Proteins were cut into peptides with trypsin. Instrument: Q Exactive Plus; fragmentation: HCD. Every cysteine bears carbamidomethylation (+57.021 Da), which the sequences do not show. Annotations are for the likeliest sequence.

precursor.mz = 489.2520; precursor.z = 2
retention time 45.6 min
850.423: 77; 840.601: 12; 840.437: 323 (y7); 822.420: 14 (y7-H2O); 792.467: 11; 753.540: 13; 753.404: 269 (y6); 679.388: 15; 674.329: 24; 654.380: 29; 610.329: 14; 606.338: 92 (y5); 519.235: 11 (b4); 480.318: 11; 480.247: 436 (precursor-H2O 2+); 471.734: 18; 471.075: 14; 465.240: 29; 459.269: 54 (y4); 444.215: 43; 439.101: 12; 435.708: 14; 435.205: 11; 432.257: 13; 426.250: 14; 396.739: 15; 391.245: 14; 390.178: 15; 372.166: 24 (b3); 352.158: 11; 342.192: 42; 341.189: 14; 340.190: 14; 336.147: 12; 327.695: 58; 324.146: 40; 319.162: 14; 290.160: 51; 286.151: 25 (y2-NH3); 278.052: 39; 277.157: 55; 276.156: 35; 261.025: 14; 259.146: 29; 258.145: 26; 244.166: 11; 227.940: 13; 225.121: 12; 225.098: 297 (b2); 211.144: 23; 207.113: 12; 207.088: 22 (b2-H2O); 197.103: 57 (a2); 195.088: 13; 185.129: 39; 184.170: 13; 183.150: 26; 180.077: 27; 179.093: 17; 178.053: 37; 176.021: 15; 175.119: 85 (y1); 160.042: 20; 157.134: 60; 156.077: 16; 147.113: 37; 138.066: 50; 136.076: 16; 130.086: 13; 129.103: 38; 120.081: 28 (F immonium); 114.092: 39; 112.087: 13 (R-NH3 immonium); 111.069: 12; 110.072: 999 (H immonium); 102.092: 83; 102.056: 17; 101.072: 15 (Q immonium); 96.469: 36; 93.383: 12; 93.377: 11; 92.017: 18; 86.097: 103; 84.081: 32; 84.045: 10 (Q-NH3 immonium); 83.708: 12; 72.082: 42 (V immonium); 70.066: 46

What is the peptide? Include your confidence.
HSFFGVQR
Match confidence: very high, 99%

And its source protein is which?
Col-46 (WBGene00112425, A0A2A6CC04, Pristionchus pacificus), residues 430 to 437.

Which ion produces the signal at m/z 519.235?
Assignment for m/z 519.235: b4, i.e. the first 4 residues (HSFF), charge 1+.